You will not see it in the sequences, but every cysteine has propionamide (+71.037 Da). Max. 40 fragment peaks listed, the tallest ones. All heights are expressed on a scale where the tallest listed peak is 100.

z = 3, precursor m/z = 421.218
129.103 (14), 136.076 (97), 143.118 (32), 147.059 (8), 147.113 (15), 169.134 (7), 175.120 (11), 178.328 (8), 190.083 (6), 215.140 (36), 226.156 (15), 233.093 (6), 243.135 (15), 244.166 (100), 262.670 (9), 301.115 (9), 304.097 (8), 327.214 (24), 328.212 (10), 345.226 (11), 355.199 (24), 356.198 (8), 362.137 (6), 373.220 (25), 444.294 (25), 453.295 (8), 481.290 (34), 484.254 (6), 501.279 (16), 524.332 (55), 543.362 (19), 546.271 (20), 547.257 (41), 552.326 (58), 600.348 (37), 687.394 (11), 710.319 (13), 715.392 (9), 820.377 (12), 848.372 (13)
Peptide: GIRPGAYCEPK
Probability: 0.99
Cleavages seen: 7 of 10
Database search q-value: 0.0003
Peak labels:
129.103 y1-H2O
136.076 immonium Y
143.118 a2
147.113 y1
226.156 y2-H2O
244.166 y2
304.097 CE internal
327.214 b3
355.199 y3-H2O
453.295 a5
481.290 b5
524.332 a6
546.271 y9²⁺
547.257 y4
552.326 b6
687.394 a7
710.319 y5
715.392 b7

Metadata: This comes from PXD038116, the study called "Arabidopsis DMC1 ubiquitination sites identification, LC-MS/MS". Sample details: organism: Arabidopsis thaliana; material: recombinant DMC1 protein purified from Escherichia coli; treatment: in vitro ubiquitination assay. Digestion of the proteins employed trypsin. Instrument: Orbitrap Fusion Lumos.